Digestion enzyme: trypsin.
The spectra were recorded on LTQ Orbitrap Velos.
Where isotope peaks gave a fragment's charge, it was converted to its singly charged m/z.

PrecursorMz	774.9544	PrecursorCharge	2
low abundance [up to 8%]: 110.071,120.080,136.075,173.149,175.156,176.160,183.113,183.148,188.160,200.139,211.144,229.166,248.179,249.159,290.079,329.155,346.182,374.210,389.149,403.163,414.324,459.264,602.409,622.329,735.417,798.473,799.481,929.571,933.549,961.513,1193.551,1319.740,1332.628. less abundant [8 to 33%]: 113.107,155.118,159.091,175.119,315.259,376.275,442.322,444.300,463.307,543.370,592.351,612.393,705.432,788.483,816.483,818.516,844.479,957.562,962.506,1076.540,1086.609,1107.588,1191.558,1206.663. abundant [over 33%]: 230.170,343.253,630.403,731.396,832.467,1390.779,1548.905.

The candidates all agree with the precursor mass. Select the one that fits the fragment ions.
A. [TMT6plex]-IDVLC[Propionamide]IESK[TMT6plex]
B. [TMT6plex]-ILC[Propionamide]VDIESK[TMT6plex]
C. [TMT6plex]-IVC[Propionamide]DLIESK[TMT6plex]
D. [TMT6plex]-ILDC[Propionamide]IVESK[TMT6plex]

C, [TMT6plex]-IVC[Propionamide]DLIESK[TMT6plex]. Matched b and y fragment ions: 9 for A, 9 for B, 14 for C and 7 for D.

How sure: very strong
Identified fragments: 230.170 = tag ion | 343.253 = b1 | 1548.905 = p | 731.396 = b4 | 315.259 = a1 | 816.483 = a5 | 592.351 = y3 | 844.479 = b5 | 463.307 = y2 | 442.322 = b2 | 1206.663 = y8 | 818.516 = y5 | 1107.588 = y7 | 376.275 = y1 | 1086.609 = b7 | 957.562 = b6 | 705.432 = y4 | 929.571 = a6 | 933.549 = y6 | 403.163 = int. C[Propionamide]DL | 389.149 = int. VC[Propionamide]D | 414.324 = a2